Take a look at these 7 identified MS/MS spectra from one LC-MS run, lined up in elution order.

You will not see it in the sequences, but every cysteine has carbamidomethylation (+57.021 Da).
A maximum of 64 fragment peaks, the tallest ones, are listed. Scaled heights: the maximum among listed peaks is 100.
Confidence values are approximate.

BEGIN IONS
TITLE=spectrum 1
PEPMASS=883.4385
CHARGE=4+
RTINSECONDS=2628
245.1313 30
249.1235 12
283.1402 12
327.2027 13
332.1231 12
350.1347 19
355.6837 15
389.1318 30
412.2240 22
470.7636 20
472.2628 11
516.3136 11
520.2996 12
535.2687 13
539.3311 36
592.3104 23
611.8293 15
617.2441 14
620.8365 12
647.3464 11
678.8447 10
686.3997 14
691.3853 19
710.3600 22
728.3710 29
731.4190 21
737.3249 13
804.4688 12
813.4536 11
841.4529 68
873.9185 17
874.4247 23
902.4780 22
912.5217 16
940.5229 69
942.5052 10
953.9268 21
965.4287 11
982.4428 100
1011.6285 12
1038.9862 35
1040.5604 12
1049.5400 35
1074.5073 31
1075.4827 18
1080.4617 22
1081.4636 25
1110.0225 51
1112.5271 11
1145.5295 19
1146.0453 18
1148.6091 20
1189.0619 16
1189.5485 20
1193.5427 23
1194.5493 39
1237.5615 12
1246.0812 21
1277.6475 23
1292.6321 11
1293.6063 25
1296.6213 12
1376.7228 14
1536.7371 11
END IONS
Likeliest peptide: RNENLTLVVNSAAAIGCCMVNIGPEDISEARR isolated at M+1
Probability: 90%
Backbone bonds with an ion: 14 of 31; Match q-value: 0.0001; Neutral mass: 3529.725 Da (M+1 peak); Order not fixed by the main ion series: R1-T6, C18-V20, N21-D26, I27-R32
Peaks accounted for: [(327.2027, "internal VNI"), (355.6837, "b6-18^2"), (412.2240, "b7-18^2"), (470.7636, "b8^2"), (520.2996, "b9^2"), (611.8293, "b11-18^2"), (620.8365, "b11^2"), (647.3464, "b12-18^2"), (678.8447, "y12^2"), (710.3600, "b6-18"), (728.3710, "b6"), (731.4190, "y6"), (813.4536, "a7"), (841.4529, "b7"), (873.9185, "y15^2"), (874.4247, "y15^2 isotope"), (912.5217, "a8"), (940.5229, "b8"), (953.9268, "y16^2"), (982.4428, "y17^2"), (1038.9862, "y18^2"), (1074.5073, "y19^2"), (1110.0225, "y20^2"), (1112.5271, "y10-17"), (1189.0619, "y22^2"), (1237.5615, "y23-17^2"), (1246.0812, "y23^2")]

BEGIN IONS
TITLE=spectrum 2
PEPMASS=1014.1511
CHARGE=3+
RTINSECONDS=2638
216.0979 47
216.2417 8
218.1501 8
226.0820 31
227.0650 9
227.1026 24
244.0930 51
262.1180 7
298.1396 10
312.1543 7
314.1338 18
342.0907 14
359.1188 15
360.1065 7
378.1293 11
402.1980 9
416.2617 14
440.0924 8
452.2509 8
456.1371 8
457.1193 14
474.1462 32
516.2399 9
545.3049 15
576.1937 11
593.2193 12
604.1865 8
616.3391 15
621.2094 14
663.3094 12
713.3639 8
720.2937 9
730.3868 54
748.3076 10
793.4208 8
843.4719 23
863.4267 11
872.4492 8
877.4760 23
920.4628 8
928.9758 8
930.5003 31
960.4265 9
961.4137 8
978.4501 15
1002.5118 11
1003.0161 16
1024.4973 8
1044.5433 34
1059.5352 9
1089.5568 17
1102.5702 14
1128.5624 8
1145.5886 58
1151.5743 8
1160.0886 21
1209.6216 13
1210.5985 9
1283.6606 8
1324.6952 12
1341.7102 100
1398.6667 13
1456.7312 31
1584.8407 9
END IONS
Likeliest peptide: NEDDFVDSLFNSAKDPVTNSINAEQLR isolated at M+2
Probability: 99%
Backbone bonds with an ion: 19 of 26; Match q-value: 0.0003; Neutral mass: 3039.431 Da (M+2 peak); Order not fixed by the main ion series: N1-E2, S8-L9, N11-A13, P16-V17, Q25-R27
Peaks accounted for: [(216.0979, "a2"), (226.0820, "b2-18"), (227.0650, "b2-17"), (244.0930, "b2"), (262.1180, "internal FN"), (312.1543, "internal DPV"), (342.0907, "b3-17"), (359.1188, "b3"), (360.1065, "internal EDD"), (378.1293, "internal DDF"), (402.1980, "internal SAKD"), (416.2617, "y3"), (456.1371, "b4-18"), (457.1193, "b4-17"), (474.1462, "b4"), (545.3049, "y4"), (593.2193, "a5"), (604.1865, "b5-17"), (616.3391, "y5"), (621.2094, "b5"), (713.3639, "y6-17"), (720.2937, "b6"), (730.3868, "y6"), (843.4719, "y7"), (920.4628, "y17-17^2"), (928.9758, "y17^2"), (930.5003, "y8"), (1002.5118, "y18^2"), (1003.0161, "y18^2 isotope"), (1044.5433, "y9"), (1102.5702, "y20^2"), (1128.5624, "y10-17"), (1145.5886, "y10"), (1151.5743, "y21-17^2"), (1160.0886, "y21^2"), (1209.6216, "y22^2"), (1324.6952, "y12-17"), (1341.7102, "y12"), (1456.7312, "y13"), (1584.8407, "y14")]

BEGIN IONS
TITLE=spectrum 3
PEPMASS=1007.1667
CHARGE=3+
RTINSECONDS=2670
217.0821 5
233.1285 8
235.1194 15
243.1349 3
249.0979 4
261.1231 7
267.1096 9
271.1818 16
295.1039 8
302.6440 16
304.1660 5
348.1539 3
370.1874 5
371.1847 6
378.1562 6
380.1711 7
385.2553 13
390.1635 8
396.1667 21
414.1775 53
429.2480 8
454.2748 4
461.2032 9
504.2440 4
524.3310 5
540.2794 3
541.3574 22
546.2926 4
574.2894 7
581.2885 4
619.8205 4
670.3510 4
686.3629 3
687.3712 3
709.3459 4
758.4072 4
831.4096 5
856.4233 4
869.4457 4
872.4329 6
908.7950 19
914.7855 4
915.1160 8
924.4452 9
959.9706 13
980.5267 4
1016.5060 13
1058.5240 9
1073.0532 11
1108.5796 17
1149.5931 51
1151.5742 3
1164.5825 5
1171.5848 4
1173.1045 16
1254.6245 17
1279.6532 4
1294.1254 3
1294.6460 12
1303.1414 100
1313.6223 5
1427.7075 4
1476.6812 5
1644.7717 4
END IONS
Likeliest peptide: FEHPYEALLAWSMFNGQNINDRPIR isolated at M+1
Probability: 90%
Backbone bonds with an ion: 12 of 24; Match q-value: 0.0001; Neutral mass: 3018.478 Da (M+1 peak); Order not fixed by the main ion series: F1-E2, S12-D21, P23-R25
Peaks accounted for: [(233.1285, "internal PY-28"), (235.1194, "internal HP"), (249.0979, "internal EH-18"), (261.1231, "internal PY"), (267.1096, "internal EH"), (271.1818, "y4^2"), (385.2553, "y3"), (390.1635, "internal PYE"), (396.1667, "b3-18"), (414.1775, "b3"), (461.2032, "internal PYEA"), (524.3310, "y4-17"), (541.3574, "y4"), (574.2894, "internal PYEAL"), (687.3712, "internal PYEALL"), (831.4096, "y14^2"), (914.7855, "y23^3"), (915.1160, "y23^3 isotope"), (924.4452, "y15^2"), (959.9706, "y16^2"), (980.5267, "y8-17"), (1016.5060, "y17^2"), (1073.0532, "y18^2"), (1108.5796, "y19^2"), (1164.5825, "y20-17^2"), (1171.5848, "b10"), (1173.1045, "y20^2"), (1254.6245, "y21^2"), (1279.6532, "y11-17"), (1294.6460, "y22-17^2"), (1303.1414, "y22^2"), (1427.7075, "y24-17^2"), (1644.7717, "y14-17")]

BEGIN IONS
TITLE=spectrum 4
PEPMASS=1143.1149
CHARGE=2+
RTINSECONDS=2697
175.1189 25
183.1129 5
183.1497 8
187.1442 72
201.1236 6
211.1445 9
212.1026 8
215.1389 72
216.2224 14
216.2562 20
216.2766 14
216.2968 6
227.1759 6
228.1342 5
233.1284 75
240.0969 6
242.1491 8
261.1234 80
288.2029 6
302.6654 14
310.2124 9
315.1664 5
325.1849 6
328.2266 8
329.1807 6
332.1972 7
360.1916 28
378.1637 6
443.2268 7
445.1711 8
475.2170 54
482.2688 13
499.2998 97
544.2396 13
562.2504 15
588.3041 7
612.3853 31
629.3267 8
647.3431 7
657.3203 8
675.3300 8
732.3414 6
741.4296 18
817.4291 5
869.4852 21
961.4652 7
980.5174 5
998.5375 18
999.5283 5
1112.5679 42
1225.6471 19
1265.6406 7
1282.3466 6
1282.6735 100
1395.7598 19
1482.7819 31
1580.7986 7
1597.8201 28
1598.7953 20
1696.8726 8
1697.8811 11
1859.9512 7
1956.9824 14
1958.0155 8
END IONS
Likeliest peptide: TLLPYVDSIGLNEQELPNLR isolated at M+1
Probability: 99%
Backbone bonds with an ion: 17 of 19; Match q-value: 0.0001; Neutral mass: 2284.215 Da (M+1 peak); Order not fixed by the main ion series: T1-L2, P17-N18
Peaks accounted for: [(175.1189, "y1"), (183.1129, "internal SI-18"), (183.1497, "internal LP-28"), (187.1442, "a2"), (201.1236, "internal SI"), (211.1445, "internal LP"), (212.1026, "internal PN"), (215.1389, "b2"), (227.1759, "internal LL"), (228.1342, "internal LN"), (233.1284, "internal PY-28"), (261.1234, "internal PY"), (288.2029, "y2"), (310.2124, "b3-18"), (325.1849, "internal LPN"), (328.2266, "b3"), (360.1916, "internal PYV"), (378.1637, "internal YVD"), (475.2170, "internal PYVD"), (482.2688, "y4-17"), (499.2998, "y4"), (562.2504, "internal PYVDS"), (612.3853, "y5"), (675.3300, "internal PYVDSI"), (741.4296, "y6"), (869.4852, "y7"), (980.5174, "y8-18"), (998.5375, "y8"), (1112.5679, "y9"), (1225.6471, "y10"), (1265.6406, "y11-17"), (1282.6735, "y11"), (1395.7598, "y12"), (1482.7819, "y13"), (1580.7986, "y14-17"), (1597.8201, "y14"), (1696.8726, "y15"), (1697.8811, "y15 isotope"), (1859.9512, "y16"), (1956.9824, "y17")]

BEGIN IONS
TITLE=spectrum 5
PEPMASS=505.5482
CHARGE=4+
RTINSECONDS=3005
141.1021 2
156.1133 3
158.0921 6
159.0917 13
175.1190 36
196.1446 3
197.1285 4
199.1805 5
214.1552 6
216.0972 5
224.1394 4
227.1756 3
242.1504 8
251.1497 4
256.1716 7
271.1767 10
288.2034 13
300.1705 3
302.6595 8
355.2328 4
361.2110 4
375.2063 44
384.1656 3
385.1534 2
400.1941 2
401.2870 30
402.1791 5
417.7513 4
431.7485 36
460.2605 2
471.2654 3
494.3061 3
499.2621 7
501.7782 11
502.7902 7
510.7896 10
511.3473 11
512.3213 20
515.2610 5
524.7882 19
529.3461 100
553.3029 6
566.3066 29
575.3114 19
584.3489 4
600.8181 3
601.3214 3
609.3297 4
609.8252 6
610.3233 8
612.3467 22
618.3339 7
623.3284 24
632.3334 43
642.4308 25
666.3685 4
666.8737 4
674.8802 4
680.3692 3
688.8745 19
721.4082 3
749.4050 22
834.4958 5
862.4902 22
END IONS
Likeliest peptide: RENVLHLWTNLLQLLR isolated at M+1
Probability: 99%
Backbone bonds with an ion: 13 of 15; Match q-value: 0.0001; Neutral mass: 2018.164 Da (M+1 peak); Order not fixed by the main ion series: R1-N3
Peaks accounted for: [(158.0921, "y1-17"), (159.0917, "imm. W"), (175.1190, "y1"), (199.1805, "internal LL-28"), (214.1552, "internal LQ-28"), (216.0972, "internal TN"), (227.1756, "internal LL"), (242.1504, "internal LQ"), (251.1497, "internal LH"), (271.1767, "y2-17"), (288.2034, "y2"), (300.1705, "internal LW"), (355.2328, "internal LLQ"), (375.2063, "b6^2"), (384.1656, "internal WTN-18"), (400.1941, "b3"), (401.2870, "y3"), (402.1791, "internal WTN"), (431.7485, "b7^2"), (471.2654, "a4"), (499.2621, "b4"), (512.3213, "y4-17"), (515.2610, "internal LWTN"), (524.7882, "b8^2"), (529.3461, "y4"), (566.3066, "b9-18^2"), (575.3114, "b9^2"), (584.3489, "a5"), (612.3467, "b5"), (623.3284, "b10-18^2"), (632.3334, "b10^2"), (642.4308, "y5"), (680.3692, "b11-17^2"), (688.8745, "b11^2"), (721.4082, "a6"), (749.4050, "b6"), (834.4958, "a7"), (862.4902, "b7")]

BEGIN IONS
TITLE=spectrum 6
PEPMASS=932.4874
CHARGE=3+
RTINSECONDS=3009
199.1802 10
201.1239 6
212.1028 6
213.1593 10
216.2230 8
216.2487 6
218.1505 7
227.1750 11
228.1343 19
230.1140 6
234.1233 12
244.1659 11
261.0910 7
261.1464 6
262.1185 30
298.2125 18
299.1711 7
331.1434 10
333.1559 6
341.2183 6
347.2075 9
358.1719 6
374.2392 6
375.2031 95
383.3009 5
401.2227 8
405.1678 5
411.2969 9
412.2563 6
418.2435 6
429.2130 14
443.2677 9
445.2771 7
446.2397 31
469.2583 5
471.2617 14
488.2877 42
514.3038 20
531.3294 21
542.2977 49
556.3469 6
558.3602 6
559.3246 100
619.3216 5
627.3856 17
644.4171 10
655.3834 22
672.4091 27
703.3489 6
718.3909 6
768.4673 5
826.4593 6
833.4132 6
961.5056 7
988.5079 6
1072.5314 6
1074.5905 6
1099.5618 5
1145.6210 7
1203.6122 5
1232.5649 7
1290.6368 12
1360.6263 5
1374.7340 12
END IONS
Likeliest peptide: LVQTMELYVDEVGTAALKDVCQIAK isolated at M+1
Probability: 90%
Backbone bonds with an ion: 10 of 24; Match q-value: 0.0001; Neutral mass: 2794.440 Da (M+1 peak); Order not fixed by the main ion series: L1-V2, T4-V12, G13-A15, C21-I23, A24-K25
Peaks accounted for: [(201.1239, "y2-17"), (213.1593, "b2"), (218.1505, "y2"), (341.2183, "b3"), (619.3216, "y5"), (718.3909, "y6"), (833.4132, "y7"), (961.5056, "y8"), (1074.5905, "y9"), (1145.6210, "y10"), (1374.7340, "y13")]

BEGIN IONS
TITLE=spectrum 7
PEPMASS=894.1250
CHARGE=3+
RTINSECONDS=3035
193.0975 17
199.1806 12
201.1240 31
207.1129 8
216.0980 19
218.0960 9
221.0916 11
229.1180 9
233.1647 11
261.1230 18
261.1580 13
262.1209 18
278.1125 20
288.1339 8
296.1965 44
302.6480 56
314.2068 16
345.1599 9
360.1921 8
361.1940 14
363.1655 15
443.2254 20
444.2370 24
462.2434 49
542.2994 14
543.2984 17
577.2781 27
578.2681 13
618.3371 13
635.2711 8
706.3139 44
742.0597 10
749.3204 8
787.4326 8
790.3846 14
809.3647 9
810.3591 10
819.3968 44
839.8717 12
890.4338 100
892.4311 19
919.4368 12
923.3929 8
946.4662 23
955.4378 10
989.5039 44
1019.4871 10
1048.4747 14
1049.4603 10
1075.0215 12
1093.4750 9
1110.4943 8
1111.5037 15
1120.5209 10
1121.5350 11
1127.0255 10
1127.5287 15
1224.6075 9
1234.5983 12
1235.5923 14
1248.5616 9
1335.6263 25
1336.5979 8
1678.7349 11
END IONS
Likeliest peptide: LSLLSQFLVDEVSSLEEGDRPSMK isolated at M+1
Probability: 90%
Backbone bonds with an ion: 11 of 23; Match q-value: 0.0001; Neutral mass: 2679.353 Da (M+1 peak); Order not fixed by the main ion series: L1-S2, S5-Q6, F7-V9, D10-V12, S13-L15, G18-D19, P21-K24
Peaks accounted for: [(201.1240, "b2"), (261.1230, "y2-17"), (296.1965, "b3-18"), (314.2068, "b3"), (363.1655, "internal SQF"), (462.2434, "y4"), (618.3371, "y5"), (790.3846, "y7"), (839.8717, "y15^2"), (919.4368, "y8"), (1019.4871, "y18^2"), (1048.4747, "y9"), (1075.0215, "y19-17^2"), (1127.0255, "y20^2"), (1127.5287, "y20^2 isotope"), (1335.6263, "y12"), (1678.7349, "y15")]

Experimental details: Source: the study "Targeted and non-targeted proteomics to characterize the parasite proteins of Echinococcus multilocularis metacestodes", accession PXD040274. Source organism: Echinococcus multilocularis. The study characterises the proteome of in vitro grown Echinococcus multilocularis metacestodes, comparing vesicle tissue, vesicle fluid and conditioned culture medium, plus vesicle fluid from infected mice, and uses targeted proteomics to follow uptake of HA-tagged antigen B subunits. Experimental condition: material: metacestode vesicle tissue; method: nanoLC C18, Q Exactive, data-dependent label-free. The digestion used trypsin. Precursors were fragmented using HCD.